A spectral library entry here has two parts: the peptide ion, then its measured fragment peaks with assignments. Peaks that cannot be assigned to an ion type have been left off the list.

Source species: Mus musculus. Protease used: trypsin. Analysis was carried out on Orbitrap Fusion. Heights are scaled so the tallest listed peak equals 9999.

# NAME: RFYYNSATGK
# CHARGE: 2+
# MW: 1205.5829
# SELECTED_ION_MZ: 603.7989
mass  int  assignment
129.1025  9554  y1-H2O
130.0866  3093  y1-NH3
136.0759  3660  immonium Y
147.1130  6282  y1
186.1242  2533  y2-H2O
187.1081  5833  y2-NH3
204.1348  9999  y2
287.1721  1372  y3-H2O
305.1827  7745  y3
407.1891  2569  b6-H2O 2+
463.2523  1298  y5
594.7950  5975  precursor-H2O 2+
595.2911  8345  precursor-NH3 2+
630.3049  1956  b4
716.3486  1178  a5
744.3459  3176  b5
813.3694  1609  b6-H2O
831.3802  4046  b6
874.4214  4342  a7
902.4139  7148  b7
975.4691  3113  a8
1003.4612  5643  b8
1032.4916  1190  a9
1060.4830  3353  b9
Estimated probability: 0.99

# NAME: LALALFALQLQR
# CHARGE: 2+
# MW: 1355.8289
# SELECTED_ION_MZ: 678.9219
mass  int  assignment
120.0805  3479  immonium F
157.1337  1085  a2
175.1182  1420  y1
185.1283  4160  b2
256.1659  2070  internal ALA
298.2129  3891  b3
303.1760  801  y2
332.1976  944  internal ALF
341.2559  1116  a4
369.2507  3569  b4
403.2349  922  internal ALFA
416.2615  1477  y3
482.3379  737  b5
544.3217  1902  y4
657.4057  3330  y5
728.4432  5141  y6
875.5115  9999  y7
988.5951  5810  y8
1059.6318  4936  y9
1172.7152  1687  y10
Estimated probability: 0.99